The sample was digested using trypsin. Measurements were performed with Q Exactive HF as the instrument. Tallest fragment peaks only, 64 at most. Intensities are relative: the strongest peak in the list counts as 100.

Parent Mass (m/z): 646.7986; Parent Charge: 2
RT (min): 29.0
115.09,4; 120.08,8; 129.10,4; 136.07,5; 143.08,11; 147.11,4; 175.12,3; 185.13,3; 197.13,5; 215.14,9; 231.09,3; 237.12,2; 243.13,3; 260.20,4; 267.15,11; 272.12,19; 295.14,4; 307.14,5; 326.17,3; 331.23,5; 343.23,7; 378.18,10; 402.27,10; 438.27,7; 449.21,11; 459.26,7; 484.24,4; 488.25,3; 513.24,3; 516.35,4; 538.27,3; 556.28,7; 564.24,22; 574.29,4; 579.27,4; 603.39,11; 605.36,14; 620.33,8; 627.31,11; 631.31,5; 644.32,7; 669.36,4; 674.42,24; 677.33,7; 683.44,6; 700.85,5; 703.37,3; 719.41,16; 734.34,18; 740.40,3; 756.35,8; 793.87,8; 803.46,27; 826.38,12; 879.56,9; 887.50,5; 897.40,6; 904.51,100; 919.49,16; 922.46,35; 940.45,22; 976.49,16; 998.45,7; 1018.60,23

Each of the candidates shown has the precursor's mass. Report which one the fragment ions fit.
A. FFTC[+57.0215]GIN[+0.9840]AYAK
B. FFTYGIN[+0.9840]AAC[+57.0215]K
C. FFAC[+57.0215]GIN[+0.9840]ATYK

B

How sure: 0.99
Explained peaks: 120.08 imm(F); 129.10 y1-H2O; 136.07 imm(Y); 147.11 y1; 267.15 a2; 295.14 b2; 307.14 y2; 378.18 y3; 449.21 y4; 564.24 y5; 677.33 y6; 734.34 y7; 826.38 b7-H2O; 897.40 y8; 998.45 y9